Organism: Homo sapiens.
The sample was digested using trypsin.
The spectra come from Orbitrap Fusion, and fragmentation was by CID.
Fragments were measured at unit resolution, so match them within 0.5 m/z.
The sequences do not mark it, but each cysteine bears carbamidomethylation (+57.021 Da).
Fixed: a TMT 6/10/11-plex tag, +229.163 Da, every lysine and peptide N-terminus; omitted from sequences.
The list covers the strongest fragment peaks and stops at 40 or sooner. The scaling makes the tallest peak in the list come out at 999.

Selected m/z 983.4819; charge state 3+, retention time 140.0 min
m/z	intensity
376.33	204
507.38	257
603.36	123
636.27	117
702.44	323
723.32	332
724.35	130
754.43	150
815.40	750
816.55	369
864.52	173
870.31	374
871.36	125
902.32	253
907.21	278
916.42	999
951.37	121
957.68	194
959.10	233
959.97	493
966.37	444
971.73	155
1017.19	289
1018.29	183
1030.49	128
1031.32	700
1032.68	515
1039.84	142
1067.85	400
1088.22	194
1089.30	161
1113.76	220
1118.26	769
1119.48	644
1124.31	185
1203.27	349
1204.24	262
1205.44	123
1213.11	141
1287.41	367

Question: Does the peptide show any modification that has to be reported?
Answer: Yes, the peptide bears oxidation on M19.

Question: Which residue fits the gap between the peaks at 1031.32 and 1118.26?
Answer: The gap equals 86.94 and corresponds to serine (S), which has a residue mass of 87.03.

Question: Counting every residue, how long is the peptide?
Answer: A total of 23 residues.

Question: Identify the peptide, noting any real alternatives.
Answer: ASSQVLSESPSQDSLDAFM[Oxidation]SEMK 99%

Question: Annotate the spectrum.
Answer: 916.42 y14^2 | 1118.26 b9 | 815.40 b6 | 1031.32 b8 | 966.37 b17^2 | 1067.85 y17^2 | 870.31 y5 | 816.55 b6+i | 1287.41 b22^2 | 1203.27 y8 | 723.32 y4 | 702.44 b5 or y10^2 | 1017.19 y6 | 1204.24 y8+i | 902.32 b7 | 959.10 y15^2 | 1113.76 b19^2 | 376.33 y1 | 1088.22 y7 | 1124.31 y18^2 | 1018.29 y6+i | 864.52 b15-18^2 | 1089.30 y7+i | 1039.84 b18^2 | 724.35 y4+i | 871.36 y5+i | 603.36 b4 | 636.27 y3

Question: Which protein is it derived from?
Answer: Kanadaptin (SLC4A1AP, Q9BWU0), residues 468 to 490.

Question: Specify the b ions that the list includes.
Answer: b4, b6, b7, b8, b9, b17, b18, b19 and b22.

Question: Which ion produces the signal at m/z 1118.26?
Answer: The peak at m/z 1118.26 belongs to b9, i.e. the first 9 residues (ASSQVLSES), charge 1+.